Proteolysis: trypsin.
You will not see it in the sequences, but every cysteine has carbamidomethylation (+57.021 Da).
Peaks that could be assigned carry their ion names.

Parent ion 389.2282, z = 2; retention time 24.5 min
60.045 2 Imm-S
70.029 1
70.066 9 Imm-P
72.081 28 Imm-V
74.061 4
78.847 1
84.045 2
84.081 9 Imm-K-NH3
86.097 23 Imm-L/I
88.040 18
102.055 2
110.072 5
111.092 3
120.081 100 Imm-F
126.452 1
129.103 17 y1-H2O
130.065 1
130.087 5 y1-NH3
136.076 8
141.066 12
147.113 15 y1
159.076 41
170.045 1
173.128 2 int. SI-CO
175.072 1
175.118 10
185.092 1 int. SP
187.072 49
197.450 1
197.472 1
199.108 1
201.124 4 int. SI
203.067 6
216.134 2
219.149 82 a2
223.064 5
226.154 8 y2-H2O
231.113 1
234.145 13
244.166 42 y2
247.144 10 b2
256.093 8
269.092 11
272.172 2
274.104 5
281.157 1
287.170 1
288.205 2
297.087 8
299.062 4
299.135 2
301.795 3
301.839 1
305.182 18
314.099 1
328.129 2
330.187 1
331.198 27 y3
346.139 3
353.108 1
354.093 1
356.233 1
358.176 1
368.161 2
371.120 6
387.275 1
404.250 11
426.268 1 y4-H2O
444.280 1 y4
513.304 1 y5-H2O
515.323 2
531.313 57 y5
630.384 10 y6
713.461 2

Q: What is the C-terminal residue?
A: Residue: lysine (K).

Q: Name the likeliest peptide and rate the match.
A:
1. FVSISPK (99%)

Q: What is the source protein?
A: DUF1308 domain-containing protein (SMACR_04554, A0A8S8ZKM7), residues 205 to 211.

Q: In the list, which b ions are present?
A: b2.